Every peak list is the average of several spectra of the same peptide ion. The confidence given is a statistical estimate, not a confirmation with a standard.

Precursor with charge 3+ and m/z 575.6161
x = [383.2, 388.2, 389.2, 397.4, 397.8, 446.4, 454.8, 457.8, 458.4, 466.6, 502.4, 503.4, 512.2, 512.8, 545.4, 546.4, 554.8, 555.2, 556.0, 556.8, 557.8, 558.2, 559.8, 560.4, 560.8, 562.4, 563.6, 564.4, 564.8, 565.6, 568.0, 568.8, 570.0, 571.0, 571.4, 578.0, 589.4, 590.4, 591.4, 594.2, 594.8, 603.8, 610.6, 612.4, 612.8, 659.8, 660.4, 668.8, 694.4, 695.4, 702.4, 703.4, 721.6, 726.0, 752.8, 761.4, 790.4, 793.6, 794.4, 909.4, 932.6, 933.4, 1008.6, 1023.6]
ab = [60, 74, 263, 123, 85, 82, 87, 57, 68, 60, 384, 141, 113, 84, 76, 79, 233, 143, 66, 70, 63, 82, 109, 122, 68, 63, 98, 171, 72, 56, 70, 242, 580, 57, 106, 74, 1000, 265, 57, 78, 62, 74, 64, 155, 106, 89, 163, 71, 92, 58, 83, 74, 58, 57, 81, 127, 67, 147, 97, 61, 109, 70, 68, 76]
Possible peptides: {"TKYDDAVDDLSLNAGK": 0.99}
Modified residues: none
Molecular formula: C73H117N19O29
Calculated mass: 1723.8265 Da
Fragment ions: 389.2: y(4)+, 502.4: y(5)+, 589.4: y(6)+, 702.4: y(7)+, 932.6: y(9)+, 694.4: b(6)+, 793.6: b(7)+, 397.4: b(7)++, 454.8: b(8)++, 1023.6: b(9)+, 512.2: b(9)++, 568.8: b(10)++, 612.4: b(11)++, 726.0: b(13)++, 761.4: b(14)++, 571.4: y(6)-H2O+, 559.8: b(10)-H2O++, 570.0: precursor-H2O+++, 503.4: y(5)+ isotope, 590.4: y(6)+ isotope, 794.4: b(7)+ isotope, 933.4: y(9)+ isotope

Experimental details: The sample derives from Danio rerio. MS/MS fragmentation: CID. Fragments were measured at unit resolution, so match them within 0.5 m/z.